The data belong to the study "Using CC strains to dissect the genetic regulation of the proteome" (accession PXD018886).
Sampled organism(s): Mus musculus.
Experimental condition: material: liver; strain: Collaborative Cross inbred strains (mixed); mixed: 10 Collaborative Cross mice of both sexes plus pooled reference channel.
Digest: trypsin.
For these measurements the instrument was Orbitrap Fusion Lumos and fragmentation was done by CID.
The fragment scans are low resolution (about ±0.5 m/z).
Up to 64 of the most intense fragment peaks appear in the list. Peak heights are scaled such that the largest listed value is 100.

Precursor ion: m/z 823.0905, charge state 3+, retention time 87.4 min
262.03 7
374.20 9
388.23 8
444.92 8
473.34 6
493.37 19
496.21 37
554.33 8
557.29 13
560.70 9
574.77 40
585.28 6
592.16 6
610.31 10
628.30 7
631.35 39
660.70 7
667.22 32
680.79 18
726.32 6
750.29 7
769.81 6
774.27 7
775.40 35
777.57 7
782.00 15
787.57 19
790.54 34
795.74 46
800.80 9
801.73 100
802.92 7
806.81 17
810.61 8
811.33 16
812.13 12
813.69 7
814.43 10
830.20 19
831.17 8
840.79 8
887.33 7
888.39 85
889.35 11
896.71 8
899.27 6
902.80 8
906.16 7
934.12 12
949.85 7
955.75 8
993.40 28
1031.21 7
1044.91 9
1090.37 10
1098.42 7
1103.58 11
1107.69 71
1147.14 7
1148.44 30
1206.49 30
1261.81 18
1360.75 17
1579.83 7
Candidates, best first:
1. [TMT6plex]-VLDAM[Oxidation]LPYLVNYYGNPHSR (99%)
Mods: a TMT 6/10/11-plex tag on the N-terminus and oxidation on M5
Formula: C110[13C]4H172N27[15N]O31S
Calculated monoisotopic mass: 2466.2569 Da
Precursor mass error: -2.9 ppm
Intensity explained: 54%
Protein's organism: Mus musculus
Ions assigned:
* 888.39 = b6
* 574.77 = b8^2
* 631.35 = b9^2
* 496.21 = y4
* 775.40 = b5
* 790.54 = y13^2
* 667.22 = y6
* 1148.44 = b8
* 1206.49 = y10
* 993.40 = y8
* 493.37 = b7^2
* 830.20 = y7
* 680.79 = b10^2
* 1360.75 = b10
* 557.29 = b3
* 889.35 = b6 iso1
* 1103.58 = b17^2
* 610.31 = y5 or b4-18
* 1090.37 = y9-17
* 831.17 = y7 iso1
* 810.61 = b12-18^2
* 554.33 = y9^2
* 444.92 = b6^2
* 388.23 = b5^2
* 1147.14 = b18^2
* 628.30 = b4
* 262.03 = y2
* 1579.83 = y13
* 592.16 = y5-18